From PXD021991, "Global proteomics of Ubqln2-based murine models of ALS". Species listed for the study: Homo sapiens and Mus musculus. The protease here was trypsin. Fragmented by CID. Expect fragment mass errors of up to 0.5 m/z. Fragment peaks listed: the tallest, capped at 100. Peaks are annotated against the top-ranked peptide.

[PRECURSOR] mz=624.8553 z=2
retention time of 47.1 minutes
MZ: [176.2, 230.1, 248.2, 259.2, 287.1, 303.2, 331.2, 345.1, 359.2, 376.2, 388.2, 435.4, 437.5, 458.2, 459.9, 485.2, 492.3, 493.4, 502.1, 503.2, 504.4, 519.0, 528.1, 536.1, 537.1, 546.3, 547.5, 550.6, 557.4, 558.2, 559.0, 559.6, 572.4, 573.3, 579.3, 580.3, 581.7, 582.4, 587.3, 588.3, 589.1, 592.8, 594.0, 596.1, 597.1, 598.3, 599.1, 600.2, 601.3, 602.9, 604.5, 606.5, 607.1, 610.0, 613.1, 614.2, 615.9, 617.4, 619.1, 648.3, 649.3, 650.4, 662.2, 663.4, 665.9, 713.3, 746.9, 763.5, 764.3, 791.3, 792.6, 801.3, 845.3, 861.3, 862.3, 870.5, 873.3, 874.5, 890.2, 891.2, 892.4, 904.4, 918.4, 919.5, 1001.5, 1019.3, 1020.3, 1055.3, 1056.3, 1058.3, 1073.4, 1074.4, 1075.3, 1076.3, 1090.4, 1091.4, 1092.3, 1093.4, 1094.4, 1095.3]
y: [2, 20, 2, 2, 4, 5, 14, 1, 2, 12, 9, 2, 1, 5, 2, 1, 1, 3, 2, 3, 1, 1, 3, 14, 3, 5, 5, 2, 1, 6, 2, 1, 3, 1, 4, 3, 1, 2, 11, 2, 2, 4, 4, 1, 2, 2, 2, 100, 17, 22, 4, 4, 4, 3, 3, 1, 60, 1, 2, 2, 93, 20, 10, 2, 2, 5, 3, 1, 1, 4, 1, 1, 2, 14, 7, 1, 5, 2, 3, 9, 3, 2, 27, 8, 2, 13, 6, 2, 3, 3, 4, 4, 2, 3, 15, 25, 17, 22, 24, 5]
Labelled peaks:
* 376.2 = y1 +K[TMT6plex]
* 536.1 = y2 +C[Carbamidomethyl]
* 649.3 = y3 +L
* 861.3 = y5 +PD
* 918.4 = y6 +G
* 331.2 = b1 +[TMT6plex]-T
* 388.2 = b2 +G
* 600.2 = b4 +PD
* 713.3 = b5 +L
* 873.3 = b6 +C[Carbamidomethyl]
* 359.2 = y1-NH3
* 303.2 = a1
* 615.9 = p-H2O^2
* 537.1 = y2+i
* 601.3 = b4+i
* 650.4 = y3+i
* 862.3 = y5+i
* 919.5 = y6+i
ID: [TMT6plex]-TGPDLC[Carbamidomethyl]K[TMT6plex] - 99%
Theoretical neutral mass: 1247.6950 Da | Matched intensity: 53% | Bond coverage: 5 of 6 | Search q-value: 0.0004 | From protein: Isoform V2 of Versican core protein (Vcan, Q62059-3) | Protein positions: 1307-1313 | Species: Mus musculus | Observed mass: 1247.696 Da